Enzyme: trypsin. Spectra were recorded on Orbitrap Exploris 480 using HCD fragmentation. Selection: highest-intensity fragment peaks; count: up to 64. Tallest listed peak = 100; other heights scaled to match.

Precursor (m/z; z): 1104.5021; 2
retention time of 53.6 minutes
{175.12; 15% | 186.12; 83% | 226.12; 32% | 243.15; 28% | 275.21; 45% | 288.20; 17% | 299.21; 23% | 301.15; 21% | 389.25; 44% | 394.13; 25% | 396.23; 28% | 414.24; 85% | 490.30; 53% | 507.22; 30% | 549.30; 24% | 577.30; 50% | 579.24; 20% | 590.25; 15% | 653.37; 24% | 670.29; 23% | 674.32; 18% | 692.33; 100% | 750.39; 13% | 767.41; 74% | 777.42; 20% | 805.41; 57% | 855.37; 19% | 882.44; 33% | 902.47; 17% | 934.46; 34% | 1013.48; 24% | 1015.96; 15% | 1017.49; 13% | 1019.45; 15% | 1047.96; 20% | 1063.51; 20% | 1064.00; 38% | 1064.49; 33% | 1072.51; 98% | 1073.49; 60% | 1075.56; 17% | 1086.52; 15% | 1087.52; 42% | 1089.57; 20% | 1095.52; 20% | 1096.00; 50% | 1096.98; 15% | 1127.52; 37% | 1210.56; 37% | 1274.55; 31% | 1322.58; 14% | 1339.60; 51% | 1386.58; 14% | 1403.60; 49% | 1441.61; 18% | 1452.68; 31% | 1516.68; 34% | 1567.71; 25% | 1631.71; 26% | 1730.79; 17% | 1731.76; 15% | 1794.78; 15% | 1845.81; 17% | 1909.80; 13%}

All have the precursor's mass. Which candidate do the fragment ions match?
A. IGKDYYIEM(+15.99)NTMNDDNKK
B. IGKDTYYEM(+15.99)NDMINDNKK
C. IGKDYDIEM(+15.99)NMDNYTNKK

C; IGKDYDIEM(+15.99)NMDNYTNKK.

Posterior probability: 98%
Annotated peaks: 275.21 y2+, 389.25 y3+, 490.30 y4+, 653.37 y5+, 767.41 y6+, 882.44 y7+, 1013.48 y8+, 1127.52 y9+, 1274.55 y10+, 1403.60 y11+, 1516.68 y12+, 1631.71 y13+, 1794.78 y14+, 1909.80 y15+, 1019.45 y16++, 1047.96 y17++, 299.21 b3+, 414.24 b4+, 577.30 b5+, 692.33 b6+, 805.41 b7+, 934.46 b8+, 1441.61 b12+, 1210.56 y10-CH4SO+, 1339.60 y11-CH4SO+, 1386.58 y11-NH3+, 1452.68 y12-CH4SO+, 1567.71 y13-CH4SO+, 1730.79 y14-CH4SO+, 1845.81 y15-CH4SO+, 1015.96 y17-CH4SO++, 396.23 b4-H2O+, 674.32 b6-H2O+, 1017.49 b9-CH4SO+, 549.30 a5+, 777.42 a7+, 1072.51 precursor-CH4SO++, 1096.00 precursor-NH3++, 186.12 int(GK), 243.15 int(NK), 301.15 int(GKD), 394.13 int(DYD)